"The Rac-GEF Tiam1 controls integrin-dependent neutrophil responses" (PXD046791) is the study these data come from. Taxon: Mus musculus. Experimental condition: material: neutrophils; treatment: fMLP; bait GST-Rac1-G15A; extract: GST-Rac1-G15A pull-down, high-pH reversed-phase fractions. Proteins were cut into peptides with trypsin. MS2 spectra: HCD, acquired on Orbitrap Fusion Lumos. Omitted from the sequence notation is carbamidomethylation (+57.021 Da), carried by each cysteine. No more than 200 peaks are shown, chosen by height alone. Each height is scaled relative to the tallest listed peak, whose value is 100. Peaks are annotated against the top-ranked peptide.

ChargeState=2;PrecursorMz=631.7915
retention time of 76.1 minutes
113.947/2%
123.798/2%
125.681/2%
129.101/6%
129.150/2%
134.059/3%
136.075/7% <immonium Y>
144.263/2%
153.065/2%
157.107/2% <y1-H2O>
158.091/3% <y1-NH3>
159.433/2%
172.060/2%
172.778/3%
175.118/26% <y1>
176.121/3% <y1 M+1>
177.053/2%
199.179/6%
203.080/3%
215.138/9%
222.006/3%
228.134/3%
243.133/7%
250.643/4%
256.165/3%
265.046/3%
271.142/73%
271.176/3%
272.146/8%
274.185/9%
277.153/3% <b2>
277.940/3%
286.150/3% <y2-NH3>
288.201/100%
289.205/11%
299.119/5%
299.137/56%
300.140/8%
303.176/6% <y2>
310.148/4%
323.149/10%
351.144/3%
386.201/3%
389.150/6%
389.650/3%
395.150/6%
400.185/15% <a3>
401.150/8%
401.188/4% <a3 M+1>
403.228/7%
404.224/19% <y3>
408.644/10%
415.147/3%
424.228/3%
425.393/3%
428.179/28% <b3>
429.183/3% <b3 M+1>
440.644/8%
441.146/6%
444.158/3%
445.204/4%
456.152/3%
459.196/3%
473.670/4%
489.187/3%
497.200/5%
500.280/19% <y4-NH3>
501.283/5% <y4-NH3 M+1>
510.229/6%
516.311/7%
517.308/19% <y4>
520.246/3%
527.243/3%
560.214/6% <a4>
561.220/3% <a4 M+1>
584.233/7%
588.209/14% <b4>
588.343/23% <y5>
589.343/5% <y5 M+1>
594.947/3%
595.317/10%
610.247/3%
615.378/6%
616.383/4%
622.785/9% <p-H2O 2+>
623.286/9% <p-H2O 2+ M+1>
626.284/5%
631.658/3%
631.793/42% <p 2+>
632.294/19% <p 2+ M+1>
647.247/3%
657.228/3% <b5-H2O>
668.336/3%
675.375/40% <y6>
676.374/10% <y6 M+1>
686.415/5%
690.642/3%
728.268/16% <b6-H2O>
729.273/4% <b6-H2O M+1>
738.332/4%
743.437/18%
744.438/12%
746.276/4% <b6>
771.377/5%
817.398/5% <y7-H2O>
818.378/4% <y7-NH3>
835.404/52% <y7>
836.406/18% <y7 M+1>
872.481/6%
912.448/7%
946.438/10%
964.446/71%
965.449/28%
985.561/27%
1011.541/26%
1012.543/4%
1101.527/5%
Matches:
1) YLECSALTQR + a sodium ion in place of a proton (+21.982 Da) (site open) [strong]